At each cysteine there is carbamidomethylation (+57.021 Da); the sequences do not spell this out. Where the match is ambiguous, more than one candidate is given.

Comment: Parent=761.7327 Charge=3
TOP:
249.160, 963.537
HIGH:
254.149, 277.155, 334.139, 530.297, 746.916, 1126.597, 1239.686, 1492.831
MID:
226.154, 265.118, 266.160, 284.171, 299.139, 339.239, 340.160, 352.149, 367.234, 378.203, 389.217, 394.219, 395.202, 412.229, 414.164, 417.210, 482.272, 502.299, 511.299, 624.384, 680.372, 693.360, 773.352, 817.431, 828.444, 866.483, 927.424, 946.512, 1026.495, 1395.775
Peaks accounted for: 284.17: y(2) +HK | 412.23: y(3) +Q | 511.30: y(4) +V | 624.38: y(5) +L | 866.48: y(7) +NQ | 963.54: y(8) +P | 482.27: y(8)²⁺ | 1126.60: y(9) +Y | 1239.69: y(10) +L | 1395.78: y(12) +GV | 1492.83: y(13) +P | 746.92: y(13)²⁺ | 828.44: y(14)²⁺ +Y | 277.16: b(2) +LY | 378.20: b(3) +T | 266.16: y(2)-H2O | 394.22: y(3)-H2O | 395.20: y(3)-NH3 | 946.51: y(8)-NH3 | 773.35: b(6)-H2O | 927.42: b(8)-H2O | 1026.50: b(9)-H2O | 249.16: a(2) | 254.15: internal PGV | 265.12: internal YT | 334.14: internal YTS-H2O | 340.16: internal PNQ | 352.15: internal YTS | 367.23: internal PGVL | 414.16: internal SYY | 417.21: internal YPGV | 530.30: internal PGVLY | 680.37: internal PNQLVQ
Interpretation: LYTSYYPGVLYPNQLVQHK
Confidence: 99%
Calculated monoisotopic mass: 2282.1736 Da
Error: +1.2 ppm
Explained intensity: 91%
Cleavages seen: 13 of 18
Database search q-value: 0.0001
Measured neutral mass: 2282.176 Da
Residues the ladder does not order: L1-Y2, S4-Y5, G8-V9, N13-Q14, H18-K19

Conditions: The study's record names Leishmania tarentolae and Trypanosoma cruzi cruzi. Digestion protease: trypsin. Instrument used: Q Exactive.